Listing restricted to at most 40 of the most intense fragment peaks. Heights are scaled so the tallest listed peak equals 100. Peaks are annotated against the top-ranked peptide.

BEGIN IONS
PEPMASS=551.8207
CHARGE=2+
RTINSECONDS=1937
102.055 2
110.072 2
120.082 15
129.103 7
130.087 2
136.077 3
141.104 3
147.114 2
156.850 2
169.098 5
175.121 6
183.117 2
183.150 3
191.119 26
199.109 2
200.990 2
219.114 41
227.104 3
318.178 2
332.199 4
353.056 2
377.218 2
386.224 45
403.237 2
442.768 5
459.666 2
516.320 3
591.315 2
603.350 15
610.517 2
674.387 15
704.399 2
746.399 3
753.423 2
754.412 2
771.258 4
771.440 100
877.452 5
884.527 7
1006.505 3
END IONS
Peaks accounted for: immonium E 102.06, immonium F 120.08, internal-PA-CO 141.10, internal-PA 169.10, y1 175.12, a2 191.12, b2 219.11, b3 332.20, y7-H2O(2+) 377.22, y7(2+) 386.22, y3 403.24, y8(2+) 442.77, y4 516.32, y5 603.35, y6 674.39, y7-H2O 753.42, y7-NH3 754.41, y7 771.44, y8 884.53
Ranking:
- AFLPASLVER, probability 99%
Modified residues: none
Molecular formula: C51H83N13O14
Error: +7.8 ppm
Share of listed intensity explained: 84%
Backbone bonds with an ion: 7 of 9
Neutral mass: 1101.627 Da
Order taken from the database: A1-F2, V8-E9

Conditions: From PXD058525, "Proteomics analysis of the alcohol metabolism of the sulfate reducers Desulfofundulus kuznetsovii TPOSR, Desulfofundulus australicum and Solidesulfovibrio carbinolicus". The sample: material: cells; genotype: wild type; treatment: electron donor: methanol; dose: 20 mM; medium: sulfate basal medium with cobalt and vitamin B12; time: mid-exponential phase. The digestion used trypsin. Measured on Orbitrap Exploris 480 (HCD).